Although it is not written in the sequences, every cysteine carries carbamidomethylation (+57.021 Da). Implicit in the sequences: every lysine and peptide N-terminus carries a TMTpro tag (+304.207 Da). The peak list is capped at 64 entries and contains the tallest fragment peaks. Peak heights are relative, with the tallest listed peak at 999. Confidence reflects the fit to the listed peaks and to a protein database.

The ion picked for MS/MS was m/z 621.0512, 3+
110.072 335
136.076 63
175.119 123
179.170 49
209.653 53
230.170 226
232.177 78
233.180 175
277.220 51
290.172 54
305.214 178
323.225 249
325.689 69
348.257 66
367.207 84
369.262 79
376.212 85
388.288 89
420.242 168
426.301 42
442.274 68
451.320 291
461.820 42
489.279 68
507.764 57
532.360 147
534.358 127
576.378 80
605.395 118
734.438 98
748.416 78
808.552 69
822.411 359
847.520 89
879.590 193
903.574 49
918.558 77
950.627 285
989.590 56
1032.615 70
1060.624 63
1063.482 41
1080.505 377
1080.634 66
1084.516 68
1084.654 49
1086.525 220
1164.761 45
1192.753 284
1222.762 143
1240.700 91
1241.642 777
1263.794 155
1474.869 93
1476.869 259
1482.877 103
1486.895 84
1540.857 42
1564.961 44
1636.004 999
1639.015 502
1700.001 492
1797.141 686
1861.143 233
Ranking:
1. KAAALEAM[+15.9949]K [90%]
Formula: C64[13C]21H148N14[15N]6O22S
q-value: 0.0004
Residues whose order the peaks leave open: none
Peak annotations: 451.32 y1; 369.26 b1^2; 808.55 b2; 879.59 b3; 950.63 b4; 532.36 b5^2; 1192.75 b6; 1263.79 b7; 534.36 y2-CH4SO; 605.40 y3-CH4SO; 734.44 y4-CH4SO; 847.52 y5-CH4SO; 918.56 y6-CH4SO; 989.59 y7-CH4SO; 1164.76 a6; 1861.14 parent; 305.21 whole tag

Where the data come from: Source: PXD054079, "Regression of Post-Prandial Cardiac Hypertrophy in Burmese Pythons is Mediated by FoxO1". The sample was taken from Python bivittatus. Sample details: material: heart ventricle tissue; mixed: pooled feeding timepoints (TMT multiplex). Protease: trypsin. The instrument was Q Exactive HF-X. Multiply charged fragments may be listed at their singly charged m/z, since the data were charge-deconvoluted.